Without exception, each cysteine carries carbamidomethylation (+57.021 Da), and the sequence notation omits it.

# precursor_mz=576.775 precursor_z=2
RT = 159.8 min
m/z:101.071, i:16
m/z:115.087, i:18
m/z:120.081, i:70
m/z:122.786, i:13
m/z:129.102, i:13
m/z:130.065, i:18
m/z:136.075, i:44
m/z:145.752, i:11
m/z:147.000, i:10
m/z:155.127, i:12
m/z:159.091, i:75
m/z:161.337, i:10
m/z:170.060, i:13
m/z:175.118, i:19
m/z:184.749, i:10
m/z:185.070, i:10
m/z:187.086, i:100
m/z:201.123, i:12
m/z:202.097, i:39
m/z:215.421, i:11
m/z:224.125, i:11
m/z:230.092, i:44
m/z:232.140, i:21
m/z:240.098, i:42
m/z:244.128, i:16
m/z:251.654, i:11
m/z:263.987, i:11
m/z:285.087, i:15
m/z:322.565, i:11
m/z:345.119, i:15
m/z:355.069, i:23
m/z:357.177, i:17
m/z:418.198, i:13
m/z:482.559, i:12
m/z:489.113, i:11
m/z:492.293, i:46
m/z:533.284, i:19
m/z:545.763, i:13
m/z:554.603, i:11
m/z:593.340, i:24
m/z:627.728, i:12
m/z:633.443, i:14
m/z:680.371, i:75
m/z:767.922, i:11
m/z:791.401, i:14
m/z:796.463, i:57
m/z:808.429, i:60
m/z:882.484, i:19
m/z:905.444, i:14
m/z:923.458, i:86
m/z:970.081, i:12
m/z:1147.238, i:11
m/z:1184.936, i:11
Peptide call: [Carbamyl]-WDQSTFIGR [0.65]; [Carbamyl]-WDQSTFLGR [0.35]
Mass alone cannot separate the I and L versions.
Neutral mass: 1151.535 Da
Identified fragments, assuming the first:
101.071,immonium Q
120.081,immonium F
159.091,immonium W
175.118,y1
202.097,a1
230.092,b1
232.140,y2
345.119,b2
492.293,y4
593.340,y5
680.371,y6
791.401,y7-NH3
808.429,y7
905.444,y8-H2O
923.458,y8

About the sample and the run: The sample material stems from Homo sapiens. The digestion used trypsin. These are HCD spectra.